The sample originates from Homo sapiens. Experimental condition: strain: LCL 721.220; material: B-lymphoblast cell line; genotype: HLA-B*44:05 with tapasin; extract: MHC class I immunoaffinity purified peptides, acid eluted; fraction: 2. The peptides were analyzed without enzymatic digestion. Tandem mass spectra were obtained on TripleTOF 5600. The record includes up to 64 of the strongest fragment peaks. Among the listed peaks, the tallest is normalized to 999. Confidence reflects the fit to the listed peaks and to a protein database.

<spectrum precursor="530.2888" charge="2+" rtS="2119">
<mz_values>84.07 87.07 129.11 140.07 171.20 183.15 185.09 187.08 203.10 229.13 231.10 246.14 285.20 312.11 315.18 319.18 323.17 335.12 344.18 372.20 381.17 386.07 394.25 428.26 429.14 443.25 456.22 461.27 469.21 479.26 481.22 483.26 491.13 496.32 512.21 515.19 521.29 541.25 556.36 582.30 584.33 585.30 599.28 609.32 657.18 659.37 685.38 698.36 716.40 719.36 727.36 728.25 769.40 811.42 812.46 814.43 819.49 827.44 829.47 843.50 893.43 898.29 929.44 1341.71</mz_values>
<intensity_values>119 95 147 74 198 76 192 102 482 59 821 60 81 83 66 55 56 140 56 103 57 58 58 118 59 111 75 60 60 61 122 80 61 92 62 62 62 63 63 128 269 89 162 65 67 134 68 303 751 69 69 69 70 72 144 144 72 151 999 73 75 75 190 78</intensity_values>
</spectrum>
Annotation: [(203.10, "a2+"), (231.10, "b2+"), (285.20, "internal-KGV"), (344.18, "b3+"), (456.22, "b9-NH3++"), (659.37, "y6+"), (716.40, "y7+"), (812.46, "y8-NH3+"), (814.43, "b8+"), (829.47, "y8+")]
First choice: TEIGEKGVNL (prob. 90%)
Monoisotopic mass: 1058.5608 Da
Share of listed intensity explained: 42%
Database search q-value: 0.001
Species: Homo sapiens
Order not fixed by the main ion series: T1-E2, E5-V8, N9-L10